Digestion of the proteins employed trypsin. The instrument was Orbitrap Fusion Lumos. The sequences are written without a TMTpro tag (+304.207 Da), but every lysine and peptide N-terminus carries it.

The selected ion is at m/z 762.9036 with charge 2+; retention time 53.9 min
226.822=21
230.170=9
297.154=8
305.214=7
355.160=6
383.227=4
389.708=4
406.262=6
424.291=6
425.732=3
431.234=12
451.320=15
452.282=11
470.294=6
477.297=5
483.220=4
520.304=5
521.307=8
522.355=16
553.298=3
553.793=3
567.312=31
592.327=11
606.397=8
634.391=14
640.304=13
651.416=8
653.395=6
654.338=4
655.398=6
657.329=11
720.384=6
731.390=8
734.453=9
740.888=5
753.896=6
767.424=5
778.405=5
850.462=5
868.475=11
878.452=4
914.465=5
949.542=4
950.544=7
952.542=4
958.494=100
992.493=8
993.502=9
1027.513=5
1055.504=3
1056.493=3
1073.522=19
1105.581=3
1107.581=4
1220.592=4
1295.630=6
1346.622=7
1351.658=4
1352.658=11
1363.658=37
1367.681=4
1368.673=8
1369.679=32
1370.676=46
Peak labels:
431.234,y3 +QQR
657.329,y5 +PE
958.494,y8 +SLT
1073.522,y9 +N[Deamidated]
452.282,b1 +F
567.312,b2 +N[Deamidated]
654.338,b3 +S
767.424,b4 +L
868.475,b5 +T
640.304,y5-NH3
1055.504,y9-H2O
1056.493,y9-NH3
850.462,b5-H2O
424.291,a1
753.896,p-H2O++
355.160,internal PEQ
483.220,internal PEQQ
305.214,whole tag
Ranking:
1. FN[Deamidated]SLTPEQQR, probability 99%
Calculated mass: 1523.7905 Da
Precursor mass error: +1.4 ppm
Matched intensity: 38%
Cleavages seen: 6 of 9
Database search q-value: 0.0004
Precursor neutral mass: 1523.793 Da
Order not shown by the fragments: P6-E7, Q8-R10